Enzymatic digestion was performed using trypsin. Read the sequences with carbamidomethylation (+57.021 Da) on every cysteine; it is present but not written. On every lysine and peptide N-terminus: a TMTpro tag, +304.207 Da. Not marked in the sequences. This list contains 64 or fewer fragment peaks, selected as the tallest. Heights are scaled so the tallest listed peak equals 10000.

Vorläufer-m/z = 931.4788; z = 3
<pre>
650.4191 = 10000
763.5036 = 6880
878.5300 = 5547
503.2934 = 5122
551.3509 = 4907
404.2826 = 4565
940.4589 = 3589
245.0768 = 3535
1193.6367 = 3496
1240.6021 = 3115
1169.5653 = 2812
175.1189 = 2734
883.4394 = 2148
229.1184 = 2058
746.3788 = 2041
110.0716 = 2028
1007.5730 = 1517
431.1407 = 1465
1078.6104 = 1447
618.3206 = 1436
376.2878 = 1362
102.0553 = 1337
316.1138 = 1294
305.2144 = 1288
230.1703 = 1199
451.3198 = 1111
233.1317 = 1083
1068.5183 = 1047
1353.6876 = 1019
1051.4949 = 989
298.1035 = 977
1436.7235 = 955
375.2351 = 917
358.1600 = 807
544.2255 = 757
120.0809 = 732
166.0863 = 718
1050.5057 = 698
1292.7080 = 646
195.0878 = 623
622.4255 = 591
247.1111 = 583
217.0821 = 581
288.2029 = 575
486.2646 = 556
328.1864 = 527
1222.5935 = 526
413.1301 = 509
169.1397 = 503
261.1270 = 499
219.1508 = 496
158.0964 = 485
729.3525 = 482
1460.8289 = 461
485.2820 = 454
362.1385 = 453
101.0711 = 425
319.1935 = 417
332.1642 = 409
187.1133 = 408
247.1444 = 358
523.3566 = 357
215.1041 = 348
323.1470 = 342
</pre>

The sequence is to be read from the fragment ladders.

The neutral mass calculated from the precursor m/z 931.4788 and charge 3+ is 2791.415 Da.

y-ion ladder, read starting at the C-terminus, from H2O plus a proton (19.018):
y1 175.1189: +156.1011 = R
y2 288.2029: +113.0840 = L/I
y3 375.2351: +87.0322 = S
y4 503.2934: +128.0583 = Q
y5 618.3206: +115.0272 = D
y6 746.3788: +128.0582 = Q
y7 883.4394: +137.0606 = H
y8 940.4589: +57.0195 = G
y9 1068.5183: +128.0594 = Q
y10 1169.5653: +101.0470 = T
y11 1240.6021: +71.0368 = A
y12 1353.6876: +113.0855 = L/I
From the final y ion to the whole peptide (MH+): 1438.73 = a gap, not read here

Here is the b series, read from the N-terminus and starting from a proton (1.007):
b1 404.2826: +403.2753 = V with the terminal +304.21
b2 551.3509: +147.0683 = F
b3 650.4191: +99.0682 = V
b4 763.5036: +113.0845 = L/I
b5 878.5300: +115.0264 = D
b6 1007.5730: +129.0430 = E
b7 1078.6104: +71.0374 = A
b8 1193.6367: +115.0263 = D
b9 1292.7080: +99.0713 = V

Given the precursor mass, the b ion at 1292.7080 and the y ion at 1353.6876 break bonds that are 147.03 apart: M(+15.99)

The assignment is VFVLDEADVM(ox)IATQGHQDQSIR, and calculation gives its mass as 2791.414 Da. The mass differences alone cannot distinguish L from I.

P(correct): 0.99
Marked peaks:
y1	175.1189
y2	288.2029
y3	375.2351
y4	503.2934
y5	618.3206
y6	746.3788
y7	883.4394
y8	940.4589
y9	1068.5183
y10	1169.5653
y11	1240.6021
y12	1353.6876
b1	404.2826
b2	551.3509
b3	650.4191
b4	763.5036
b5	878.5300
b6	1007.5730
b7	1078.6104
b8	1193.6367
b9	1292.7080
y4-H2O	485.2820
y4-NH3	486.2646
y6-NH3	729.3525
y9-H2O	1050.5057
y9-NH3	1051.4949
y11-H2O	1222.5935
y13-CH4SO	1436.7235
a1	376.2878
a2	523.3566
a3	622.4255
GH internal	195.0878
DV internal	215.1041
DE-CO internal	217.0821
FV-CO internal	219.1508
LD internal	229.1184
M(ox)I-CO internal	233.1317
DE internal	245.0768
VM(ox) internal	247.1111
FV internal	247.1444
M(ox)I internal	261.1270
DEA-H2O internal	298.1035
DEA internal	316.1138
QGH internal	323.1470
VLD internal	328.1864
M(ox)IA internal	332.1642
LDE internal	358.1600
DVM(ox) internal	362.1385
DEAD internal	431.1407
imm(Q)	101.0711
imm(E)	102.0553
imm(H)	110.0716
imm(F)	120.0809
intact tag	305.2144